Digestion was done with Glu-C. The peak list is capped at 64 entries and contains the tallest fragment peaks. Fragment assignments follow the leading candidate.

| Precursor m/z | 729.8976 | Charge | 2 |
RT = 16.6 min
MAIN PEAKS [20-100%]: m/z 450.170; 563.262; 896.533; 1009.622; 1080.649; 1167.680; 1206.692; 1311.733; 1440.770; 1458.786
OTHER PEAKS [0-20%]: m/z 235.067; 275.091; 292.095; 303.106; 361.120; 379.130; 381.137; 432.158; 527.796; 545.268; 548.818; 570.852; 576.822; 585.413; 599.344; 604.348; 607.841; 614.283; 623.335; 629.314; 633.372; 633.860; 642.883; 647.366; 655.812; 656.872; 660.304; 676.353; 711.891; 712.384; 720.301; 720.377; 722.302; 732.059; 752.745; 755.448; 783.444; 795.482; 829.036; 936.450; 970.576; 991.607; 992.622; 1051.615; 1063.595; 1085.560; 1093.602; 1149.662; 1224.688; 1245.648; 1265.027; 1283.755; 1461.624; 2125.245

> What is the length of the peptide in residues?
14 residues.

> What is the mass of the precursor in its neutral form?
The expression (m/z − 1.00728) × 2 evaluates to 1457.781 Da.

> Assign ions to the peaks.
563.262  y6
676.353  y7
783.444  b7
896.533  b8
1009.622  b9
1080.649  b10
1167.680  b11
1224.688  b12
1311.733  b13
991.607  b9-H2O
1149.662  b11-H2O
1206.692  b12-H2O
604.348  b12-NH3++
647.366  b13-H2O++
755.448  a7
1458.786  precursor

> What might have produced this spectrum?
1) TINARNILIASGSE: confident, 99%